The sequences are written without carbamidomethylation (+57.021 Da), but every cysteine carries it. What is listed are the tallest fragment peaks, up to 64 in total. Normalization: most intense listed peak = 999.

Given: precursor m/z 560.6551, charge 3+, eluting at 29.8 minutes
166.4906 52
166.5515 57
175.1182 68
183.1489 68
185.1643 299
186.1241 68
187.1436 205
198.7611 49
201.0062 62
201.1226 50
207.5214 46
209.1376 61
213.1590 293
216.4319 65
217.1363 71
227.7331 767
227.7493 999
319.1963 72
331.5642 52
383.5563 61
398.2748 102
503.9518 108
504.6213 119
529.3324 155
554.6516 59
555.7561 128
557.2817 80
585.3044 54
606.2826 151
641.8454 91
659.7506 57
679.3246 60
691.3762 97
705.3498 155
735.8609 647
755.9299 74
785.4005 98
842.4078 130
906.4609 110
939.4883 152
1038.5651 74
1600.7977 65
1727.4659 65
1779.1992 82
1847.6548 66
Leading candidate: GIKVIMVTGDHPITAK 90%
Modified residues: none | Chemical formula: C75H130N20O21S | Theoretical neutral mass: 1678.9440 Da | Error: -0.3 ppm | Cleavage: one end was not made by the enzyme | Order not shown by the fragments: G1-I2, T8-H11, P12-I13, T14-K16
Fragment ions:
529.33: y5
939.49: y9
503.95: y14³⁺
398.27: b4
691.38: y13²⁺
641.85: y12²⁺
1038.57: y10
319.20: y3
554.65: prec-H2O³⁺
585.30: y11²⁺
201.12: y2-NH3

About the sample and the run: The peptides result from digestion with trypsin. Note that fragmentation was by HCD.